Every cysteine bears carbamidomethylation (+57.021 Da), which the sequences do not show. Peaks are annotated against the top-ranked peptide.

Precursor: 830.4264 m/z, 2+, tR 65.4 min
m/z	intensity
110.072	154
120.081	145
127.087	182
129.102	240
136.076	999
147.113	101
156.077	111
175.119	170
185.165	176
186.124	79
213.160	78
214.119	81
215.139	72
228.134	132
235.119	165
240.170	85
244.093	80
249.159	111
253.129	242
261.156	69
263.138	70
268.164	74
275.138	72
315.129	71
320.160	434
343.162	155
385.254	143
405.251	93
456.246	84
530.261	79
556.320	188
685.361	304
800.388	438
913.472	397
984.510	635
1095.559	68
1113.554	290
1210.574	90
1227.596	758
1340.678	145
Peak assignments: {"136.076": "imm. Y", "1227.596": "y11", "984.510": "y9", "800.388": "y7", "320.160": "b3", "913.472": "y8", "685.361": "y6", "1113.554": "y10", "129.102": "a2", "556.320": "y5", "175.119": "y1", "1340.678": "y12", "385.254": "y3", "228.134": "internal IN", "1210.574": "y11-NH3", "244.093": "internal NE", "530.261": "b5-NH3", "315.129": "internal NEA"}
Candidates:
* VGYINEAIDEGNPLR - probable
Mods: none; Molecular formula: C72H114N20O25; Calculated mass: 1658.8264 Da; Precursor mass error: +7.1 ppm; Backbone bonds with an ion: 10 of 14; Source protein: Ras GTPase-activating-like protein IQGAP2 (IQGAP2, Q13576); Position in protein: 457-471

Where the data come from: The sample is from Homo sapiens. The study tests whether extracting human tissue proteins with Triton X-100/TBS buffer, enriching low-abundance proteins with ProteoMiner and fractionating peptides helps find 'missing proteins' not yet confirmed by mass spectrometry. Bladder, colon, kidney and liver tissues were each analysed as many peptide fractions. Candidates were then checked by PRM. Recorded for this sample: material: liver tissue; method: LC-MS/MS, Q Exactive HF. Fragmentation was carried out by HCD.